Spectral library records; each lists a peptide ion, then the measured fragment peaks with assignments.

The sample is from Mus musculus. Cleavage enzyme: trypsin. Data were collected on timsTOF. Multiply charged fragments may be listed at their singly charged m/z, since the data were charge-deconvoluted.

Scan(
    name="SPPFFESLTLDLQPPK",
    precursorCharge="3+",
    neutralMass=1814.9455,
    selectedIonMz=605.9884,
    x=np.array([129.102, 130.065, 130.086, 132.102, 133.086, 136.062, 136.076, 141.102, 143.118, 147.113, 152.057, 157.097, 157.133, 159.091, 166.086, 169.097, 171.113, 173.128, 175.119, 182.081, 183.113, 185.092, 185.128, 185.164, 187.108, 187.144, 197.128, 199.180, 200.139, 201.123, 203.139, 213.159, 215.139, 217.134, 225.160, 227.175, 228.134, 229.118, 242.149, 244.165, 245.128, 258.144, 260.196, 270.181, 277.118, 279.133, 282.144, 330.165, 341.218, 582.363, 618.290, 642.286, 697.388, 705.319, 750.426, 774.329, 792.352, 793.369, 810.471, 897.446, 911.521, 1210.613, 1432.814, 1545.898]),
    I=np.array([29, 10, 10, 11, 5, 8, 30, 6, 27, 16, 34, 17, 17, 13, 25, 6, 21, 14, 8, 5, 7, 12, 21, 13, 5, 25, 8, 7, 9, 19, 6, 10, 17, 7, 5, 6, 12, 13, 7, 21, 8, 11, 6, 8, 8, 6, 5, 7, 100, 6, 7, 5, 32, 8, 17, 5, 8, 5, 14, 6, 7, 20, 17, 16]),
    label=["y1-H2O", "", "y1-NH3", "", "", "", "", "", "", "y1", "", "a2", "", "", "", "", "y3++", "", "", "", "", "b2", "", "", "", "", "", "", "", "", "", "", "", "", "", "", "", "", "", "y2", "", "", "", "", "", "", "b3", "internal-ESL", "y3", "y5", "internal-PPFFE", "", "y6", "b6", "", "", "b7", "", "y7", "", "y8", "", "", ""]
)
How sure: 99%

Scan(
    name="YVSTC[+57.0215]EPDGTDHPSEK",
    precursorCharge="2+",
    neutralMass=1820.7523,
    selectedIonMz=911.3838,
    x=np.array([129.102, 130.086, 133.043, 136.076, 138.055, 147.114, 168.066, 171.077, 175.119, 199.071, 204.087, 235.144, 262.085, 263.139, 290.080, 331.107, 349.118, 350.171, 387.153, 391.131, 415.202, 433.210, 442.233, 460.241, 478.159, 541.738, 579.288, 597.302, 623.239, 686.273, 712.327, 780.315, 797.390, 806.453, 853.369, 862.376, 870.394, 893.415, 902.363, 954.384, 1021.342, 1064.477, 1080.996, 1082.476, 1100.400, 1193.504, 1211.522, 1362.545, 1371.562, 1472.590, 1559.641]),
    I=np.array([11, 2, 11, 48, 4, 4, 2, 6, 3, 5, 10, 48, 5, 29, 10, 5, 3, 3, 4, 3, 2, 4, 2, 40, 3, 2, 9, 18, 7, 2, 4, 5, 3, 10, 6, 4, 27, 5, 4, 2, 2, 2, 2, 100, 3, 4, 11, 3, 6, 7, 20]),
    label=["y1-H2O", "y1-NH3", "immonium C(cam)", "immonium Y", "", "y1", "", "", "", "", "", "a2", "internal-TC[+57.0215]", "b2", "internal-C[+57.0215]E", "internal-STC[+57.0215]-H2O", "internal-STC[+57.0215]", "b3", "", "internal-TC[+57.0215]E", "", "b4-H2O", "y4-H2O", "y4", "internal-STC[+57.0215]E", "y10++", "y5-H2O", "y5", "internal-PDGTDH", "y12++", "y6", "y14++", "", "", "y8-NH3", "", "y8", "", "precursor-H2O++", "", "", "y10-H2O", "", "y10", "", "y11-H2O", "y11", "b12", "y12", "y13", "y14"]
)
How sure: 99%